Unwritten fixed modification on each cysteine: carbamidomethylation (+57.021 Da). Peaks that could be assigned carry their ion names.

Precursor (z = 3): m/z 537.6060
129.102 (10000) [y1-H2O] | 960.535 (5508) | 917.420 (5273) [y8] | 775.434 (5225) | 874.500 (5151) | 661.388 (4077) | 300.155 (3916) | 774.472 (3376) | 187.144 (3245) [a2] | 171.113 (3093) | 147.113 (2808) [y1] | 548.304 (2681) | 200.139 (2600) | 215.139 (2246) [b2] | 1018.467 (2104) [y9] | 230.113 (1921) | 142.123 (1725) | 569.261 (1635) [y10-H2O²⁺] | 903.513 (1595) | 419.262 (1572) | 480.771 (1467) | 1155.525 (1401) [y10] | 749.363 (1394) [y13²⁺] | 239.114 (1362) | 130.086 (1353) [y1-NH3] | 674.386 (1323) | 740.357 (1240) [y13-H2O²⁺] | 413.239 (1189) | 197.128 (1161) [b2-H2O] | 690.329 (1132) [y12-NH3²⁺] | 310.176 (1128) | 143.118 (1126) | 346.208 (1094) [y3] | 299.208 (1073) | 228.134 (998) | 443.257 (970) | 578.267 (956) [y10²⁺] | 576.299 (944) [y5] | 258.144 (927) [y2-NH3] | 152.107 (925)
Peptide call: LTQIHTPDETEAQK
Chance of being right: 99%
Chemical formula: C68H111N19O26; Calculated mass: 1609.7948 Da; Error: +0.9 ppm; Bonds covered: 8 of 13; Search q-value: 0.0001; Measured neutral mass: 1609.796 Da; Order taken from the database: Q3-I4, P7-E9, T10-E11, A12-Q13

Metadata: The sample: organism: Metallosphaera javensis; material: whole cells; treatment: none (host monoculture). Proteolysis: trypsin. Acquired on Orbitrap Exploris 480 with HCD.